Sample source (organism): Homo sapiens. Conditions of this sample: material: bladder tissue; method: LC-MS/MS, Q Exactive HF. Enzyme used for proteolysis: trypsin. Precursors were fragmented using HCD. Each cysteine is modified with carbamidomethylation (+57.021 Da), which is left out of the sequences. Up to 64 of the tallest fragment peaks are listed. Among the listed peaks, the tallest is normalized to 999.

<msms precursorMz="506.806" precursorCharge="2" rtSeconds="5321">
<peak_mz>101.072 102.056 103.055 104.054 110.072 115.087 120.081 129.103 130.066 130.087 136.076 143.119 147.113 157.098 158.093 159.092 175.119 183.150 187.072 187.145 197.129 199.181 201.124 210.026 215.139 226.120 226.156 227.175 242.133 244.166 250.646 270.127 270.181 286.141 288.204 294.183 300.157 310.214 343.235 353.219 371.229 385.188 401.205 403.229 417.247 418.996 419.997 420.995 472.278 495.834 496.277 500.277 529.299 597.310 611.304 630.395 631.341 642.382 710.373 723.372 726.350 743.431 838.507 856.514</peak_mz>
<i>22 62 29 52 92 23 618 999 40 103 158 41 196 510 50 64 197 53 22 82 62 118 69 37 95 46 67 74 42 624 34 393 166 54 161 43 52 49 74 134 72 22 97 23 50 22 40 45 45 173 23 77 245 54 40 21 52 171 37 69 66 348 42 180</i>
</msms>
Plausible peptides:
#1 (carb)-ILTLGEVPK: confident
Modifications: carbamylation on the N-terminus
Formula: C46H81N11O14
Protein: Exportin-7 (XPO7, Q9UIA9)
Species: Homo sapiens
Order taken from the database: none
Identified fragments: {"imm(E)": 102.056, "a1": 129.103, "y1-NH3": 130.087, "y1": 147.113, "b1": 157.098, "GE internal": 187.072, "LT-CO internal": 187.145, "VP internal": 197.129, "LT internal": 215.139, "y2-H2O": 226.156, "y2": 244.166, "b2": 270.181, "GEV internal": 286.141, "LGE internal": 300.157, "y3": 343.235, "b3-H2O": 353.219, "b3": 371.229, "TLGE internal": 401.205, "y4": 472.278, "y5": 529.299, "y6": 642.382, "y7": 743.431, "y8-H2O": 838.507, "y8": 856.514}